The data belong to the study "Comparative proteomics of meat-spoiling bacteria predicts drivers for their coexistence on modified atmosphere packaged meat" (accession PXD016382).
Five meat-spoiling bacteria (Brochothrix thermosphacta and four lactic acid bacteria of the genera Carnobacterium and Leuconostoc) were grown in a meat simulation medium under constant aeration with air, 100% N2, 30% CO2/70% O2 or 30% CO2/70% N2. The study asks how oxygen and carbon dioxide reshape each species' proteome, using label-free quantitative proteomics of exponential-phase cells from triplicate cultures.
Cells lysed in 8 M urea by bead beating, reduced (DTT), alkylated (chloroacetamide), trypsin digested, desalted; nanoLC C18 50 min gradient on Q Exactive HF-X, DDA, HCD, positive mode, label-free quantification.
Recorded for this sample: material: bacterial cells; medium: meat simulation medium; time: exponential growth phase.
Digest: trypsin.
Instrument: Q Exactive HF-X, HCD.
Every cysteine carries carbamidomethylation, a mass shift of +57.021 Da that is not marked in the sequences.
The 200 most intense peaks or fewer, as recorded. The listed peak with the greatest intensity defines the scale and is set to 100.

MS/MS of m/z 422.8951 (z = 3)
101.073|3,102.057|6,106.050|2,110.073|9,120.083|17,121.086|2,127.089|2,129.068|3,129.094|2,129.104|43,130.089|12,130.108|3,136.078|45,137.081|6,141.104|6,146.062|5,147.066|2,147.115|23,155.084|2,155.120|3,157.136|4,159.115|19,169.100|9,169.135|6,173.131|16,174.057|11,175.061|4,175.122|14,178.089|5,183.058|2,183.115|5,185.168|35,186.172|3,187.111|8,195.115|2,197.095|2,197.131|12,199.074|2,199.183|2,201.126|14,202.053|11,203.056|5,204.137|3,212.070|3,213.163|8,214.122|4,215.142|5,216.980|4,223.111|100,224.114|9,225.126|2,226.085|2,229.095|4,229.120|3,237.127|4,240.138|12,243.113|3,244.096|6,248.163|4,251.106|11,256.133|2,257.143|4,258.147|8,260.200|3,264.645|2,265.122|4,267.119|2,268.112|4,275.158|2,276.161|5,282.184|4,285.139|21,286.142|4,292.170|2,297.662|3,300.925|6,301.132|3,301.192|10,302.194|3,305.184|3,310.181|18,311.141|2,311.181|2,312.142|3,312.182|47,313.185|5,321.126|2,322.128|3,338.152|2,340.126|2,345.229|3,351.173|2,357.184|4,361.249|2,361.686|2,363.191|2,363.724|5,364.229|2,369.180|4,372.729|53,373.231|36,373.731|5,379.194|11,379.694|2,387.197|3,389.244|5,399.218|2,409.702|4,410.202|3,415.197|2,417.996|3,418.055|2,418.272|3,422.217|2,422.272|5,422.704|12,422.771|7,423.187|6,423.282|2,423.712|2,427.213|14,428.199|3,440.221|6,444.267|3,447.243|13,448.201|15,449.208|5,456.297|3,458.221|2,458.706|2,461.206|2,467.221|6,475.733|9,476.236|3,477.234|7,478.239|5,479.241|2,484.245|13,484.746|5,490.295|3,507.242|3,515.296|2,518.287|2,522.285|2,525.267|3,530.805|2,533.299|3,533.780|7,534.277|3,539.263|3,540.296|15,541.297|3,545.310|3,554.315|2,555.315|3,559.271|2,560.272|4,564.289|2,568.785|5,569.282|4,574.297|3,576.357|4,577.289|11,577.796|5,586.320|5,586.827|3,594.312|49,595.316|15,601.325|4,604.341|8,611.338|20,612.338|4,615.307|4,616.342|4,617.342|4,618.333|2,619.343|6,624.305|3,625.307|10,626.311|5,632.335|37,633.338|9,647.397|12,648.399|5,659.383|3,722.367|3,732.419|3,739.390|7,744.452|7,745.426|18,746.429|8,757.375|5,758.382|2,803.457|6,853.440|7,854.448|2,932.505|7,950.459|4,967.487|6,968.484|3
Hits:
1) LSVNNQALDHR: confident, 99%
Chemical formula: C52H87N19O18; Calculated monoisotopic mass: 1265.6476 Da; Error: +12.5 ppm; Explained intensity: 24%; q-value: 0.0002; Protein: Glycoside hydrolase family 38 C-terminal domain-containing protein (RAK27_00150, A0AAW9JTP4); Location: 599-609; Protein's organism: Carnobacterium maltaromaticum; Stretches of unproven order: none
Peak labels:
- y1, 175.12
- y2, 312.18
- y3, 427.21
- y4, 540.30
- y5, 611.34
- y6, 739.39
- y7, 853.44
- y8, 967.49
- y8 2+, 484.25
- y9 2+, 533.78
- y10 2+, 577.29
- b2, 201.13
- y4-H2O, 522.29
- y5-NH3, 594.31
- y5-NH3 2+, 297.66
- y6-NH3, 722.37
- y6-NH3 2+, 361.69
- y8-NH3, 950.46
- y8-NH3 2+, 475.73
- y9-NH3 2+, 525.27
- y10-NH3 2+, 568.79
- b2-H2O, 183.12
- b3-H2O, 282.18
- a2, 173.13
- internal SVNN, 415.20
- imm Q, 101.07
- imm H, 110.07
- y2 isotope, 313.19
- y8-NH3 2+ isotope, 476.24
- y8 2+ isotope, 484.75
- y9 2+ isotope, 534.28
- y4 isotope, 541.30
- y10-NH3 2+ isotope, 569.28
- y10 2+ isotope, 577.80
- y5-NH3 isotope, 595.32
- y5 isotope, 612.34
- y7 isotope, 854.45
- y8 isotope, 968.48
Likely also present: VPAFKPGK (2+, m/z 422.26): y1 147.12, b2 197.13, y2 204.14, y3 301.19, y5 576.36, y6 647.40, y7 744.45